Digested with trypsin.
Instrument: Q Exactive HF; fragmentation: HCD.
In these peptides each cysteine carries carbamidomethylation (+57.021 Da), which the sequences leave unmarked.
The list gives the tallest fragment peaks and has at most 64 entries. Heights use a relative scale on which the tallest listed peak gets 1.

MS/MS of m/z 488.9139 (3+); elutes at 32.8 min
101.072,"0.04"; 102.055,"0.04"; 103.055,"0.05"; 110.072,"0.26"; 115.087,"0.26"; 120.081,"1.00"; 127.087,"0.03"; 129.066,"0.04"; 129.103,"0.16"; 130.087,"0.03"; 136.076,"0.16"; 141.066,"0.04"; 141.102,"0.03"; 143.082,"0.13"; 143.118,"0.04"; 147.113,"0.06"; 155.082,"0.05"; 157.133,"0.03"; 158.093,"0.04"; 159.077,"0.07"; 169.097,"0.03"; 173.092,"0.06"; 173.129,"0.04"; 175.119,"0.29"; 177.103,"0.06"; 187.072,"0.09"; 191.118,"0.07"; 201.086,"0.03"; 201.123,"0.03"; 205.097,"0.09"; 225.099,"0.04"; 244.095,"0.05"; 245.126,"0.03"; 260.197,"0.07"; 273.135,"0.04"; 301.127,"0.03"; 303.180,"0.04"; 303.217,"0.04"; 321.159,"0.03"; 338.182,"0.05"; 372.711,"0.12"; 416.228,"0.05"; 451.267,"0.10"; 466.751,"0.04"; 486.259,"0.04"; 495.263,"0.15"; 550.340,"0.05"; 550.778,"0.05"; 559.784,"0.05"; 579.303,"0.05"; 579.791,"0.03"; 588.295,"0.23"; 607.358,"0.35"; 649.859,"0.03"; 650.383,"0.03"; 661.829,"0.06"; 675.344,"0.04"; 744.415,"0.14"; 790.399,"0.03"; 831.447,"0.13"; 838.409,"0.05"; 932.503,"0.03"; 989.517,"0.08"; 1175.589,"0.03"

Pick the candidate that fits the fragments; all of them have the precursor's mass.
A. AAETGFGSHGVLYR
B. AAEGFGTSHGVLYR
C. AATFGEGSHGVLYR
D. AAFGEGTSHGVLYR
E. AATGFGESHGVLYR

Select D (AAFGEGTSHGVLYR).

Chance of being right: 99%
Peak annotations: y1 = 175.119; y2 = 338.182; y3 = 451.267; y4 = 550.340; y5 = 607.358; y6 = 744.415; y6(2+) = 372.711; y7 = 831.447; y7(2+) = 416.228; y8 = 932.503; y8(2+) = 466.751; y9 = 989.517; y9(2+) = 495.263; y10(2+) = 559.784; y11 = 1175.589; y11(2+) = 588.295; y12(2+) = 661.829; b2 = 143.082; y1-NH3 = 158.093; y2-NH3 = 321.159; y9-H2O(2+) = 486.259; y10-H2O(2+) = 550.778; a2 = 115.087; internal-GT-H2O = 141.066; internal-GT = 159.077; internal-FG-CO = 177.103; internal-GE = 187.072; internal-FG = 205.097; internal-SH = 225.099; internal-GEG = 244.095; imm(E) = 102.055; imm(H) = 110.072; imm(F) = 120.081; imm(Y) = 136.076